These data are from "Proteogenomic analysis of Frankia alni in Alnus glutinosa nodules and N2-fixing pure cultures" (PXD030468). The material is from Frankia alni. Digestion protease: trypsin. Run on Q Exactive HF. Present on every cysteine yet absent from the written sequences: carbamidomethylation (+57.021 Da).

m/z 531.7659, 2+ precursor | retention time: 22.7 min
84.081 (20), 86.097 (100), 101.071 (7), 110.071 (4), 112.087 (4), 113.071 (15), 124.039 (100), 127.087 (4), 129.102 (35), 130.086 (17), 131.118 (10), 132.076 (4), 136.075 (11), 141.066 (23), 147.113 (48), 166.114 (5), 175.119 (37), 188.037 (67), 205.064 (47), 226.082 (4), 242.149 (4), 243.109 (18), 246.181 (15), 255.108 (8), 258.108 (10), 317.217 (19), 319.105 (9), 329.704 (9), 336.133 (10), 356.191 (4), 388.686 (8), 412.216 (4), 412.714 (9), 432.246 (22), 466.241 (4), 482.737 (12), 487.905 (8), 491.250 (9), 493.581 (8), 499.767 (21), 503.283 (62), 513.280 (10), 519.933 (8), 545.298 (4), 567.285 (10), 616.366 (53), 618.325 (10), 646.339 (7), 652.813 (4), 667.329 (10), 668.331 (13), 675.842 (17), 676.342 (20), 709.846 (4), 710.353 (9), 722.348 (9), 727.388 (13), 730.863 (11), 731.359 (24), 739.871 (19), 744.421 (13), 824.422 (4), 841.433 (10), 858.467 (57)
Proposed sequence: GM(+15.99)NQLADAVK
Probability: 99%
Also possible: none
Modified residues: oxidation on M2
Elemental formula: C43H75N13O16S
Monoisotopic mass: 1061.5175 Da
Error: -0.3 ppm
Share of listed intensity explained: 55%
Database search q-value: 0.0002
Protein: Chaperonin GroEL 4 (groEL4, Q0RB64)
Residues: 18-27
Species: Frankia alni
Order taken from the database: G1-M2
Annotated peaks: 84.081 -> imm K-NH3, 86.097 -> imm L/I, 101.071 -> imm Q, 129.102 -> y1-H2O, 130.086 -> y1-NH3, 141.066 -> b2-CH4SO, 147.113 -> y1, 205.064 -> b2, 242.149 -> int(QL), 243.109 -> int(NQ), 246.181 -> y2, 255.108 -> b3-CH4SO, 258.108 -> int(ADA), 317.217 -> y3, 319.105 -> b3, 356.191 -> int(NQL), 432.246 -> y4, 499.767 -> precursor-CH4SO^2+, 503.283 -> y5, 567.285 -> b6-CH4SO, 616.366 -> y6, 727.388 -> y7-NH3, 744.421 -> y7, 841.433 -> y8-NH3, 858.467 -> y8